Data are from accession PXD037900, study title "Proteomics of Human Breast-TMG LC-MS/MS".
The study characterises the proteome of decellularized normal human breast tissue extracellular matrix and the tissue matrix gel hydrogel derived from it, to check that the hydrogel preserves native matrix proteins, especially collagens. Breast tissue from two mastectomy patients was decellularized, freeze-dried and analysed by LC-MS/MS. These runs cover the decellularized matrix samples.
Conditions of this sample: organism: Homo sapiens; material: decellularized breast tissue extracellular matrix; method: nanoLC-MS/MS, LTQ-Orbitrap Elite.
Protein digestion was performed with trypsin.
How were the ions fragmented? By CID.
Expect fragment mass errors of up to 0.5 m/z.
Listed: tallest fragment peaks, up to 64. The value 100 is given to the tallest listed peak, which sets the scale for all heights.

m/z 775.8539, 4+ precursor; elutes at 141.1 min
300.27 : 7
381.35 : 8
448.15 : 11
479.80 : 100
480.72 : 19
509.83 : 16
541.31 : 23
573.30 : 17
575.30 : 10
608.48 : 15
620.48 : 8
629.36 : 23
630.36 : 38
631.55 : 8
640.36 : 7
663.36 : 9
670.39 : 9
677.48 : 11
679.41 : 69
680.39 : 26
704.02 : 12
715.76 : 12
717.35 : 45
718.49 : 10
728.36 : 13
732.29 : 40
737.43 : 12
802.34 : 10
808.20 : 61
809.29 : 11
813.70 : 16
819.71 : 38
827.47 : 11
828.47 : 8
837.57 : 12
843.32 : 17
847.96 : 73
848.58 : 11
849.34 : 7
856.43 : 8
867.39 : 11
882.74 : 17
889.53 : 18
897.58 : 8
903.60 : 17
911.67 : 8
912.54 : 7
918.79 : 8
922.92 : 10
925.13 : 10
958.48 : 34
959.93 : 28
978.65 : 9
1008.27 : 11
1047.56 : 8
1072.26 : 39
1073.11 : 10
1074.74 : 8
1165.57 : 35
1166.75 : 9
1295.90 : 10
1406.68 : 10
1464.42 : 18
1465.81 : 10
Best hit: GLPGP[+15.9949]P[+15.9949]GAP[+15.9949]GPQGFQGPPGEP[+15.9949]GEP[+15.9949]GASGPM[+15.9949]GPR [less likely, 20%] or GLP[+15.9949]GPP[+15.9949]GAPGP[+15.9949]QGFQGPPGEP[+15.9949]GEP[+15.9949]GASGPM[+15.9949]GPR [less likely, 5%]
Neutral mass: 3099.386 Da
Fragment ions (first sequence): 573.30 (y5), 630.36 (y6), 717.35 (y7), 958.48 (y10), 479.80 (y10²⁺), 629.36 (y13²⁺), 819.71 (y17²⁺), 847.96 (y18²⁺), 1465.81 (y31²⁺), 608.48 (b7), 679.41 (b8), 1406.68 (b15), 704.02 (b15²⁺), 732.29 (b16²⁺), 1072.26 (b23²⁺), 827.47 (y9-H2O), 631.55 (y6 isotope), 680.39 (b8 isotope), 718.49 (y7 isotope)